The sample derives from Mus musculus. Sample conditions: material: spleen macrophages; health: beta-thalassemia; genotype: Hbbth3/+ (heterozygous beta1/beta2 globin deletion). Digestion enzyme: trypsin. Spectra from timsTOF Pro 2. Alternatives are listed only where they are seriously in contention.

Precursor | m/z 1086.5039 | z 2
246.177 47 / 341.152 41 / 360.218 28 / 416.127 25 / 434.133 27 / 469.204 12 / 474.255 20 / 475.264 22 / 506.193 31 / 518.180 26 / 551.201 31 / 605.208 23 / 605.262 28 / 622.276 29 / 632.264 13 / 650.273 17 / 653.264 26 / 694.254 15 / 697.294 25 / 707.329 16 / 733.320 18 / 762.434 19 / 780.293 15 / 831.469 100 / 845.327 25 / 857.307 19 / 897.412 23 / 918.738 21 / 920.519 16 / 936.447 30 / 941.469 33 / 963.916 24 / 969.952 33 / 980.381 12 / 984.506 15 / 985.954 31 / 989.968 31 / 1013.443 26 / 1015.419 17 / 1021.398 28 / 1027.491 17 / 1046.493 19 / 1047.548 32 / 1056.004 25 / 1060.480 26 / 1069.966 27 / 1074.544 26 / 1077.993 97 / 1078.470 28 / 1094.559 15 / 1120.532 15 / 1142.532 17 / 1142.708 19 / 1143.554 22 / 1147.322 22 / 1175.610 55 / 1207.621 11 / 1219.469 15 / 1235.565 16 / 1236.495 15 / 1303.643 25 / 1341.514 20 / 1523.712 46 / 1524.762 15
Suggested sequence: QSSM[Oxidation]TVM[Oxidation]EAQESPLFNNVK (0.90)
Elemental formula: C90H146N24O34S2 | Bond coverage: 8 of 18 | Taxon: Mus musculus | Measured neutral mass: 2170.993 Da
Fragment ions: 246.177 is y2 | 360.218 is y3 | 474.255 is y4 | 551.201 is b5 | 622.276 is a6 | 632.264 is b6-H2O | 650.273 is b6 | 780.293 is b7-NH3 | 831.469 is y7 | 969.952 is y17-H2O++ | 980.381 is b9-NH3 | 1013.443 is y18-H2O++ | 1047.548 is y9 | 1077.993 is precursor-NH3++ | 1175.610 is y10 | 1236.495 is b11-H2O | 1341.514 is b12